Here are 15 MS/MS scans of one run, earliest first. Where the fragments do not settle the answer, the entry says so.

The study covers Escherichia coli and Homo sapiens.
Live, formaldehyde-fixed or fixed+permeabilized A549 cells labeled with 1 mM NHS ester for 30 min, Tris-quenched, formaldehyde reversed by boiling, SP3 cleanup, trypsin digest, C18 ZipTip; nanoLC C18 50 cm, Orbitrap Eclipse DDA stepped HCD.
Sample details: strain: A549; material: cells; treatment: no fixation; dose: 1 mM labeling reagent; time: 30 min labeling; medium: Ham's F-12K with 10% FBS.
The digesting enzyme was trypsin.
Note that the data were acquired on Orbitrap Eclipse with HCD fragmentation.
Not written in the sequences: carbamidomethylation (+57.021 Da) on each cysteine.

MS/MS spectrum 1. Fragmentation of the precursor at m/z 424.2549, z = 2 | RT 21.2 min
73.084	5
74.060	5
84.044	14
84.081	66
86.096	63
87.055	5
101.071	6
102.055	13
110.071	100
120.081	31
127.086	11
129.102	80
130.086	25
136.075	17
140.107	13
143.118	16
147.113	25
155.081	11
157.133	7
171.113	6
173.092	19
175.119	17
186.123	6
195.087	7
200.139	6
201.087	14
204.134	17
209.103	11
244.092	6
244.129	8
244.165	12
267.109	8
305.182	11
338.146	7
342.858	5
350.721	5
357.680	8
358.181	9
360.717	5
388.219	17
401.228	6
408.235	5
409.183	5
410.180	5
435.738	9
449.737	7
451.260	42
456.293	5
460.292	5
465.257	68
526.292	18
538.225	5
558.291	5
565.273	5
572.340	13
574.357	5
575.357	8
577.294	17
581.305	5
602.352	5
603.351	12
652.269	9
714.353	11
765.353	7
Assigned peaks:
m/z 147.113: y1
m/z 388.219: y4
m/z 572.340: y5
m/z 350.721: y6(2+)
m/z 460.292: b3
m/z 129.102: y1-H2O
m/z 130.086: y1-NH3
m/z 84.081: imm. K-NH3
m/z 120.081: imm. F
Suggested sequence: FKK(prop)PGSK
Confidence: tentative, 40%
Competing matches: something unlisted [tentative, 60%]

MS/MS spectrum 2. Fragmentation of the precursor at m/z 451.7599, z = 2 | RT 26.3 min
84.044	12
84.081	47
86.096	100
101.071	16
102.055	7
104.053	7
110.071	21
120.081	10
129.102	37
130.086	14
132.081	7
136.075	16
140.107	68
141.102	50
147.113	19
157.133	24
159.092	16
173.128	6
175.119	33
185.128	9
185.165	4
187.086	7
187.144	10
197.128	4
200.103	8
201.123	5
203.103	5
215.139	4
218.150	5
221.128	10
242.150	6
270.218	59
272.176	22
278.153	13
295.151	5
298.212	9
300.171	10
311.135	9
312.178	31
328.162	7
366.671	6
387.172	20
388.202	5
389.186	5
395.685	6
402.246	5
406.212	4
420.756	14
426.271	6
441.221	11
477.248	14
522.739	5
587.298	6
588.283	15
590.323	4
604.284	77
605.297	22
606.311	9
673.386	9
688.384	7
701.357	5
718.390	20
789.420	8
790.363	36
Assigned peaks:
m/z 147.113: y1
m/z 278.153: y2
m/z 406.212: y3
m/z 477.248: y4
m/z 718.390: y6
m/z 298.212: b2
m/z 426.271: b3
m/z 129.102: y1-H2O
m/z 130.086: y1-NH3
m/z 388.202: y3-H2O
m/z 389.186: y3-NH3
m/z 588.283: y5-NH3
m/z 701.357: y6-NH3
m/z 157.133: a1
m/z 270.218: a2
m/z 328.162: int(QAQ)
m/z 84.044: imm. Q-NH3
m/z 84.081: imm. K-NH3
m/z 86.096: imm. L/I
m/z 101.071: imm. Q
m/z 104.053: imm. M
Suggested sequence: K(prop)LQAQMK
Confidence: fair, 70%
Competing matches: something unlisted [speculative, 30%]

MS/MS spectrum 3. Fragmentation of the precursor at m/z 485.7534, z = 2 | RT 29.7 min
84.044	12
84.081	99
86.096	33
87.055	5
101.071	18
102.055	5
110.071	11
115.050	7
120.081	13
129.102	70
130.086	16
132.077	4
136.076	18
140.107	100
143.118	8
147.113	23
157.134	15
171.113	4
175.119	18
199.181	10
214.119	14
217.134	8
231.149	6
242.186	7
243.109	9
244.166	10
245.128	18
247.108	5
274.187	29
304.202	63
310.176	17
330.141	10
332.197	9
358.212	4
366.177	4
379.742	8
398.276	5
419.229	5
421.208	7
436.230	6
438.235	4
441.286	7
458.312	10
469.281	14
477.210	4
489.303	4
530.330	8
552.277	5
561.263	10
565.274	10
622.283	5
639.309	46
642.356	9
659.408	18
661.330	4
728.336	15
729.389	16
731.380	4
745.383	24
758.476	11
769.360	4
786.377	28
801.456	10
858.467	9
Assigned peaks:
m/z 147.113: y1
m/z 310.176: y2
m/z 438.235: y3
m/z 552.277: y4
m/z 639.309: y5
m/z 786.377: y6
m/z 332.197: b2
m/z 419.229: b3
m/z 661.330: b5
m/z 129.102: y1-H2O
m/z 130.086: y1-NH3
m/z 421.208: y3-NH3
m/z 622.283: y5-NH3
m/z 157.134: a1
m/z 304.202: a2
m/z 330.141: int(SNQ)
m/z 477.210: int(FSNQ)
m/z 84.044: imm. Q-NH3
m/z 84.081: imm. K-NH3
m/z 87.055: imm. N
m/z 101.071: imm. Q
m/z 120.081: imm. F
m/z 136.076: imm. Y
Suggested sequence: K(prop)FSNQYK
Confidence: good, 85%
Competing matches: (prop)-KFSNQYK [speculative, 5%]
These differ only in where the modification sits.

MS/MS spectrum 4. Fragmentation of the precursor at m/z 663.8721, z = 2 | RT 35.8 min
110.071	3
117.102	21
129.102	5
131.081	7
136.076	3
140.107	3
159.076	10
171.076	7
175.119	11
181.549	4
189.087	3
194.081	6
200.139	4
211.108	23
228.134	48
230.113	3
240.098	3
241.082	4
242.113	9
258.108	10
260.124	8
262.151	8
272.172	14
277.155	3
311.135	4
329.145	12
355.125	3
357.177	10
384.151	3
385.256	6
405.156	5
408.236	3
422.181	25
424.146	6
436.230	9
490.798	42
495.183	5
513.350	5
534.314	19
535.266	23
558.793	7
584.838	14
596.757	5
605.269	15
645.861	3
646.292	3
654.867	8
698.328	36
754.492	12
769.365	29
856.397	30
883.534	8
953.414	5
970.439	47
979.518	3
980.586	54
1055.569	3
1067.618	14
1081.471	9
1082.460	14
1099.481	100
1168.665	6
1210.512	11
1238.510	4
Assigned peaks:
m/z 175.119: y1
m/z 272.172: y2
m/z 385.256: y3
m/z 513.350: y4
m/z 754.492: y6
m/z 883.534: y7
m/z 980.586: y8
m/z 490.798: y8(2+)
m/z 1067.618: y9
m/z 534.314: y9(2+)
m/z 1168.665: y10
m/z 584.838: y10(2+)
m/z 159.076: b2
m/z 260.124: b3
m/z 1055.569: b10
m/z 242.113: b3-H2O
m/z 329.145: b4-H2O
m/z 131.081: a2
m/z 654.867: p-H2O(2+)
m/z 357.177: int(ATSP)
Suggested sequence: SATSPEGK(prop)KLPR
Confidence: good, 85%
Competing matches: something unlisted [speculative, 15%]

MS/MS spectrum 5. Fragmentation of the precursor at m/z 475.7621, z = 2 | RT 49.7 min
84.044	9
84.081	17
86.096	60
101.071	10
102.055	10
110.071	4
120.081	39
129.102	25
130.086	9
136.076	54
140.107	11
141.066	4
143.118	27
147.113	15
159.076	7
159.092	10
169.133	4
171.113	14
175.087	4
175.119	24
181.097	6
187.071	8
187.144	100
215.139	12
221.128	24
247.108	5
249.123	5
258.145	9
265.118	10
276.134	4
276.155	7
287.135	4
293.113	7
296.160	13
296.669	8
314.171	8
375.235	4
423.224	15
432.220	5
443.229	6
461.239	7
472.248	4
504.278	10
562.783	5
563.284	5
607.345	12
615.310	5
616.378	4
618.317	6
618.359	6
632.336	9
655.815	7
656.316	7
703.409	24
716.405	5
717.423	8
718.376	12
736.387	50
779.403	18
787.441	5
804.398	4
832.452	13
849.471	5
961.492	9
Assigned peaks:
m/z 147.113: y1
m/z 276.155: y2
m/z 423.224: y3
m/z 607.345: y4
m/z 736.387: y5
m/z 849.471: y6
m/z 215.139: b2
m/z 129.102: y1-H2O
m/z 130.086: y1-NH3
m/z 258.145: y2-H2O
m/z 718.376: y5-H2O
m/z 832.452: y6-NH3
m/z 187.144: a2
m/z 296.160: int(EK(prop)-H2O)
m/z 314.171: int(EK(prop))
m/z 443.229: int(EK(prop)F-H2O)
m/z 461.239: int(EK(prop)F)
m/z 84.044: imm. E-H2O
m/z 84.081: imm. K-NH3
m/z 86.096: imm. L/I
m/z 102.055: imm. E
m/z 120.081: imm. F
Suggested sequence: TIEK(prop)FEK
Confidence: good, 90%
Competing matches: none close

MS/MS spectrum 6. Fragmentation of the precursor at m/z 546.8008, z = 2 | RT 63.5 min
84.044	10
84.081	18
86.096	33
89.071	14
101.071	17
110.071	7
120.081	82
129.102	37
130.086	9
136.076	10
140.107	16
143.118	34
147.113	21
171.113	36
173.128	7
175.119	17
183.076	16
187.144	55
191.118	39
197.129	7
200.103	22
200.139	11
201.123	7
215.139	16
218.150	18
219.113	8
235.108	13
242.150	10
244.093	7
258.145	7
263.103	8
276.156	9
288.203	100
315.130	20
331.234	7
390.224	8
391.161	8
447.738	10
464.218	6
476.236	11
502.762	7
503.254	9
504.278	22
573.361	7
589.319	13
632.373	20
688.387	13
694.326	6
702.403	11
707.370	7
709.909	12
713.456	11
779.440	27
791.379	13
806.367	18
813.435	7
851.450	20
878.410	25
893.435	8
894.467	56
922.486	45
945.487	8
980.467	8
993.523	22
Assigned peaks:
m/z 147.113: y1
m/z 276.156: y2
m/z 573.361: y4
m/z 688.387: y5
m/z 851.450: y6
m/z 922.486: y7
m/z 993.523: y8
m/z 171.113: b2
m/z 242.150: b3
m/z 129.102: y1-H2O
m/z 130.086: y1-NH3
m/z 258.145: y2-H2O
m/z 143.118: a2
m/z 84.044: imm. E-H2O
m/z 84.081: imm. K-NH3
m/z 86.096: imm. L/I
m/z 136.076: imm. Y
Suggested sequence: VAAYDK(prop)LEK
Confidence: good, 90%
Competing matches: none close

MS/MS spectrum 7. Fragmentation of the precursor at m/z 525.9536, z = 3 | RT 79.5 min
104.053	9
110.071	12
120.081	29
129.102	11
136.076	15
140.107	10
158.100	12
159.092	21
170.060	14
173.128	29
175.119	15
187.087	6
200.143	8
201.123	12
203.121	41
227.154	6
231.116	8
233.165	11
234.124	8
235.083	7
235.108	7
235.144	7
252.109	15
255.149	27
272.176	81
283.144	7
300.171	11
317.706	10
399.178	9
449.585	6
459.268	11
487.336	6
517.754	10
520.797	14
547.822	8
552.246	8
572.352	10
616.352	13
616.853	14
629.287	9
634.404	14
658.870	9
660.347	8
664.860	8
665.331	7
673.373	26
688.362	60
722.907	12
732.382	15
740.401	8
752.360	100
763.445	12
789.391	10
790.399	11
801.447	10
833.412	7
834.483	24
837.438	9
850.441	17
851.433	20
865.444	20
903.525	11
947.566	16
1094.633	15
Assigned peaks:
m/z 487.336: y3
m/z 634.404: y4
m/z 317.706: y4(2+)
m/z 763.445: y5
m/z 834.483: y6
m/z 947.566: y7
m/z 1094.633: y8
m/z 547.822: y8(2+)
m/z 616.352: y9(2+)
m/z 673.373: y10(2+)
m/z 722.907: y11(2+)
m/z 231.116: b2
m/z 629.287: b5
m/z 129.102: y1-H2O
m/z 664.860: y10-NH3(2+)
m/z 203.121: a2
m/z 399.178: int(NHF)
m/z 104.053: imm. M
m/z 110.071: imm. H
m/z 120.081: imm. F
m/z 616.853: y9(2+) M+1
Suggested sequence: MVNHFIAEFK(prop)RK
Confidence: good, 85%
Competing matches: something unlisted [speculative, 15%]

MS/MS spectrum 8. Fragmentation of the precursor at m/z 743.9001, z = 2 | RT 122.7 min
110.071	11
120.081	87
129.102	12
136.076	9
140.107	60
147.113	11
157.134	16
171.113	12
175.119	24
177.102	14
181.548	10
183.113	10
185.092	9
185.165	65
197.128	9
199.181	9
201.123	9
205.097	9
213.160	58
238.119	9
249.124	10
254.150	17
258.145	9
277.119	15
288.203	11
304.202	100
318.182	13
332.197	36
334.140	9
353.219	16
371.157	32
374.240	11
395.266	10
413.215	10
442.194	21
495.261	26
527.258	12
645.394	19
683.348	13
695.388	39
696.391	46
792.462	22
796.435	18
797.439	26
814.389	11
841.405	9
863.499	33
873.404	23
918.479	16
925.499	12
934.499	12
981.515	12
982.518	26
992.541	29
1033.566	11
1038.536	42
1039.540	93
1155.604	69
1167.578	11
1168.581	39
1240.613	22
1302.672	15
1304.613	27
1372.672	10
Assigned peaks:
m/z 147.113: y1
m/z 374.240: y3
m/z 645.394: y5
m/z 792.462: y6
m/z 863.499: y7
m/z 992.541: y8
m/z 1155.604: y9
m/z 1302.672: y10
m/z 332.197: b2
m/z 495.261: b3
m/z 129.102: y1-H2O
m/z 157.134: a1
m/z 304.202: a2
m/z 120.081: imm. F
m/z 136.076: imm. Y
Suggested sequence: K(prop)FYEAFSK(prop)NLK
Confidence: good, 90%
Competing matches: none close

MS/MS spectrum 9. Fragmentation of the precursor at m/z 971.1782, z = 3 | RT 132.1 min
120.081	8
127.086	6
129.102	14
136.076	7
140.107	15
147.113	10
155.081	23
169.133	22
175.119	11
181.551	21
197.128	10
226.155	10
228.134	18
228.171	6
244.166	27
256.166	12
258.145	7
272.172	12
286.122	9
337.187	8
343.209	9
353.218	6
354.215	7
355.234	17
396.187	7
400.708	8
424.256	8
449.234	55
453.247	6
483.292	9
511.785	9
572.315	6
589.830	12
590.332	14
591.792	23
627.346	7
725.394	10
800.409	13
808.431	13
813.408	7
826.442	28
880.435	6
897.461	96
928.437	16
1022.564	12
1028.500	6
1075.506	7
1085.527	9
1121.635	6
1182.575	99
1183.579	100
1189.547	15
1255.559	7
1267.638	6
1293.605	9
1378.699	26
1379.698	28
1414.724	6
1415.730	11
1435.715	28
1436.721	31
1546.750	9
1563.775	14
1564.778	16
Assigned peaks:
m/z 175.119: y1
m/z 272.172: y2
m/z 343.209: y3
m/z 572.315: y5
m/z 800.409: y7
m/z 400.708: y7(2+)
m/z 897.461: y8
m/z 449.234: y8(2+)
m/z 1028.500: y9
m/z 1085.527: y10
m/z 1182.575: y11
m/z 591.792: y11(2+)
m/z 1378.699: y13
m/z 1435.715: y14
m/z 1563.775: y15
m/z 256.166: b2
m/z 355.234: b3
m/z 483.292: b4
m/z 725.394: b8
m/z 826.442: b9
m/z 1022.564: b11
m/z 511.785: b11(2+)
m/z 1121.635: b12
m/z 589.830: b13(2+)
m/z 880.435: y8-NH3
m/z 1546.750: y15-NH3
m/z 808.431: b9-H2O
m/z 453.247: b10-H2O(2+)
m/z 228.171: a2
m/z 127.086: int(GP-CO)
m/z 155.081: int(GP)
m/z 169.133: int(PV-CO)
m/z 197.128: int(PV)
m/z 228.134: int(VQ)
m/z 286.122: int(PGM)
m/z 353.218: int(PVVG)
m/z 424.256: int(PVVGA)
m/z 590.332: b13(2+) M+1
m/z 1183.579: y11 M+1
m/z 1379.698: y13 M+1
m/z 1436.721: y14 M+1
m/z 1564.778: y15 M+1
Suggested sequence: K(prop)AVQGGGATPVVGAVQGPVPGMPPMTQAPR
Confidence: tentative, 60%
Competing matches: (prop)-KAVQGGGATPVVGAVQGPVPGMPPMTQAPR [speculative, 25%]
These differ only in where the modification sits.

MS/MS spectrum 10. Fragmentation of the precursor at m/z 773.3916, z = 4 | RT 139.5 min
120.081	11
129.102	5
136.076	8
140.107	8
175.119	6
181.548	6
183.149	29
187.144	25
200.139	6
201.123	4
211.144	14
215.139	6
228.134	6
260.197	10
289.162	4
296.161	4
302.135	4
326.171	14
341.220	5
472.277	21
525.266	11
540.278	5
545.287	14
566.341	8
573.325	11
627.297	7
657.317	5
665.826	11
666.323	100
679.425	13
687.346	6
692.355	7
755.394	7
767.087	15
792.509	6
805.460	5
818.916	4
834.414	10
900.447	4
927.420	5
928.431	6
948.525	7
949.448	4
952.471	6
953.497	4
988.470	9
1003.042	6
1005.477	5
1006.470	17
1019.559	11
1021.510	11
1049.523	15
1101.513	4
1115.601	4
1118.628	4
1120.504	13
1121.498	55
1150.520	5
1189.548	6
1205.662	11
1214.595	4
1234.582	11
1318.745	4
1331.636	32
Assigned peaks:
m/z 175.119: y1
m/z 545.287: y4
m/z 692.355: y5
m/z 952.471: y7
m/z 1049.523: y8
m/z 525.266: y8(2+)
m/z 988.470: y16(2+)
m/z 566.341: b4
m/z 679.425: b5
m/z 792.509: b6
m/z 1115.601: b8
m/z 818.916: b13(2+)
m/z 900.447: b14(2+)
m/z 1021.510: b16(2+)
m/z 120.081: imm. F
m/z 136.076: imm. Y
Suggested sequence: RK(prop)PQIICYPETGHYIEPPYFPLCR
Confidence: speculative, 35%
Competing matches: something unlisted [fair, 65%]

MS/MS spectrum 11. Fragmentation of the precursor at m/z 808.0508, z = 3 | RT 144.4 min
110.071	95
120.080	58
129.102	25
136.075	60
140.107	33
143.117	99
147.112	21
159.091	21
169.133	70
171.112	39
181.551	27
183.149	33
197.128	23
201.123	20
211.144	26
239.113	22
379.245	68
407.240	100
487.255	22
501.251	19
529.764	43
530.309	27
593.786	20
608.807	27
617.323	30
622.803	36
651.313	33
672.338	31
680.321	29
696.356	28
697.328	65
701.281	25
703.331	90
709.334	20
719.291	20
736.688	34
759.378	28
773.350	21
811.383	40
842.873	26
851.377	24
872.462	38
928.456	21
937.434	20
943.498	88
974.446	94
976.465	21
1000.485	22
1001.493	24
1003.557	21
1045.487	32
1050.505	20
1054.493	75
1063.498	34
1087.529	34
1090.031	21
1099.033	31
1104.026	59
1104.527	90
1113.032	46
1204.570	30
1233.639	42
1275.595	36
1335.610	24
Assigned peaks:
m/z 147.112: y1
m/z 696.356: y6
m/z 811.383: y7
m/z 974.446: y8
m/z 1087.529: y9
m/z 1275.595: y11
m/z 239.113: b2
m/z 1000.485: b10
m/z 1204.570: b12
m/z 1335.610: b13
m/z 129.102: y1-H2O
m/z 201.123: y2-NH3
m/z 593.786: b12-H2O(2+)
m/z 110.071: imm. H
m/z 120.080: imm. F
m/z 136.075: imm. Y
m/z 1001.493: b10 M+1
Suggested sequence: THFGGGK(prop)TTGFGMIYDSLDYAK
Confidence: tentative, 40%
Competing matches: something unlisted [tentative, 60%]

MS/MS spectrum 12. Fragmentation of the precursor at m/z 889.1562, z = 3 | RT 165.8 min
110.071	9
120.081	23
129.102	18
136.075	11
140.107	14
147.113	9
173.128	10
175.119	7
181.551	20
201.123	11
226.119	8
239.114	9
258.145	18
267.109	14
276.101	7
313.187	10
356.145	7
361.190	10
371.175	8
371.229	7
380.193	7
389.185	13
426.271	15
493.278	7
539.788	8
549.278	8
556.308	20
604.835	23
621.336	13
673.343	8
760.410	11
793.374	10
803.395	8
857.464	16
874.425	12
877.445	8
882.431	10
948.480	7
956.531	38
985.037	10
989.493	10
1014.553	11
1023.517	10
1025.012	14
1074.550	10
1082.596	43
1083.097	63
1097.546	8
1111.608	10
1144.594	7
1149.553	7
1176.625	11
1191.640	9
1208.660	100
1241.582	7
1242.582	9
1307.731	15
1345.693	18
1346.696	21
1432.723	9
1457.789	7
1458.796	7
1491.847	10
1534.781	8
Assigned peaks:
m/z 175.119: y1
m/z 1014.553: y8
m/z 1111.608: y9
m/z 556.308: y9(2+)
m/z 1208.660: y10
m/z 604.835: y10(2+)
m/z 1307.731: y11
m/z 1491.847: y12
m/z 1082.596: y19(2+)
m/z 1176.625: y21(2+)
m/z 201.123: b2
m/z 371.229: b4
m/z 1457.789: b14
m/z 1191.640: y10-NH3
m/z 173.128: a2
m/z 258.145: int(SLG)
m/z 389.185: int(SLGM)
m/z 110.071: imm. H
m/z 1083.097: y19(2+) M+1
m/z 1458.796: b14 M+1
Suggested sequence: ISLGMPVGPNAHK(prop)VPPPWLIAMQR
Confidence: speculative, 35%
Competing matches: something unlisted [fair, 65%]

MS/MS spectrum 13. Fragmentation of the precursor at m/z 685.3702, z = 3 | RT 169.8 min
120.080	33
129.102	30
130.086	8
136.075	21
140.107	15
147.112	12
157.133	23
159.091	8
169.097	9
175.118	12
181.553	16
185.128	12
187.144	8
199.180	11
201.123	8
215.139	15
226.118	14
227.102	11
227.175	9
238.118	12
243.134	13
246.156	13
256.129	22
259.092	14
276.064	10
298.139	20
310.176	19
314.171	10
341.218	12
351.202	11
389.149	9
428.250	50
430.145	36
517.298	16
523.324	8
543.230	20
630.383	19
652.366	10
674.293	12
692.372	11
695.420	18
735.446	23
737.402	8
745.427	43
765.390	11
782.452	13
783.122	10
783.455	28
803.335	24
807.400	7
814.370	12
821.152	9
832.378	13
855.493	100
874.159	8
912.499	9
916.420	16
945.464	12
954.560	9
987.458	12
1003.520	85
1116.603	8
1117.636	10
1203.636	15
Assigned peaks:
m/z 147.112: y1
m/z 517.298: y4
m/z 630.383: y5
m/z 855.493: y7
m/z 428.250: y7(2+)
m/z 954.560: y8
m/z 185.128: b2
m/z 987.458: b8
m/z 129.102: y1-H2O
m/z 130.086: y1-NH3
m/z 157.133: a2
m/z 523.324: int(PQIK(prop))
m/z 652.366: int(PQIK(prop)E)
m/z 674.293: int(PFWNE)
m/z 803.335: int(PFWNEE)
m/z 120.080: imm. F
m/z 159.091: imm. W
Suggested sequence: ALPFWNEEIVPQIK(prop)EGK
Confidence: tentative, 40%
Competing matches: something unlisted [tentative, 60%]

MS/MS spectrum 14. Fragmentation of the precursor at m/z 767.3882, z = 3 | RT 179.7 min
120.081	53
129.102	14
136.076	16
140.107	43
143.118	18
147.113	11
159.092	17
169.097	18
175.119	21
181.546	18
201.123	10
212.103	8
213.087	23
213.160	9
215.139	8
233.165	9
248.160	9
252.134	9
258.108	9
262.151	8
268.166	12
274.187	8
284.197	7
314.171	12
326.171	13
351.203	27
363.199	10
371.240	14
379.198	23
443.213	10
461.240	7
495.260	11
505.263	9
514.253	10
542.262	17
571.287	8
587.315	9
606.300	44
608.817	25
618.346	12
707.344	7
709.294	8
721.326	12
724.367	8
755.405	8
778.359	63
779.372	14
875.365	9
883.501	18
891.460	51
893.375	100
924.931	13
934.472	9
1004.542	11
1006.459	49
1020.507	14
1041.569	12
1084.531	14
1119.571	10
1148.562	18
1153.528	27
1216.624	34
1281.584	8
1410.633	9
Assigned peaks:
m/z 147.113: y1
m/z 248.160: y2
m/z 505.263: y4
m/z 618.346: y5
m/z 891.460: y7
m/z 1004.542: y8
m/z 1119.571: y9
m/z 1216.624: y10
m/z 608.817: y10(2+)
m/z 571.287: b5
m/z 755.405: b6
m/z 1084.531: b9
m/z 129.102: y1-H2O
m/z 143.118: a2
m/z 326.171: int(PDI)
m/z 443.213: int(K(prop)EE)
m/z 514.253: int(K(prop)EEA)
m/z 159.092: imm. W
Suggested sequence: GLDWVK(prop)EEAPDILCLQETK
Confidence: good, 90%
Competing matches: none close

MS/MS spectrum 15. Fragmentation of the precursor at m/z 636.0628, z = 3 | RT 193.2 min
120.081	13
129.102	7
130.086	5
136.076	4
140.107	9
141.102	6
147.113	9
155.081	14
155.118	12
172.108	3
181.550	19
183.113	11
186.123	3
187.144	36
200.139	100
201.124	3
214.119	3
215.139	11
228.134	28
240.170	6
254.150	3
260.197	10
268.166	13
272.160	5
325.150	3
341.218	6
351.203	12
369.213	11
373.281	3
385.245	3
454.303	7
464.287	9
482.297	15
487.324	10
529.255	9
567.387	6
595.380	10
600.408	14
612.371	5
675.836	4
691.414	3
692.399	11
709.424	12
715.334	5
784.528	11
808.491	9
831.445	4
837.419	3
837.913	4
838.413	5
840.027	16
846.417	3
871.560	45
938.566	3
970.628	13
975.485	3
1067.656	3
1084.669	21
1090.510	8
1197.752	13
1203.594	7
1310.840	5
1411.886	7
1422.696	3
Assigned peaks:
m/z 147.113: y1
m/z 260.197: y2
m/z 373.281: y3
m/z 187.144: y3(2+)
m/z 487.324: y4
m/z 600.408: y5
m/z 784.528: y6
m/z 871.560: y7
m/z 970.628: y8
m/z 1084.669: y9
m/z 1197.752: y10
m/z 1310.840: y11
m/z 1411.886: y12
m/z 840.027: y15(2+)
m/z 228.134: b2
m/z 709.424: b7
m/z 129.102: y1-H2O
m/z 130.086: y1-NH3
m/z 691.414: b7-H2O
m/z 692.399: b7-NH3
m/z 200.139: a2
m/z 155.081: int(PG)
m/z 186.123: int(NV-CO)
m/z 214.119: int(NV)
m/z 215.139: int(IT)
m/z 254.150: int(SK(prop)-H2O)
m/z 268.166: int(IPG)
m/z 272.160: int(SK(prop))
m/z 341.218: int(LLN)
m/z 369.213: int(PGIT)
m/z 385.245: int(SK(prop)L)
m/z 454.303: int(LNIL)
m/z 482.297: int(PGITL)
m/z 595.380: int(PGITLL)
Suggested sequence: NIPGITLLNVSK(prop)LNILK
Confidence: good, 90%
Competing matches: none close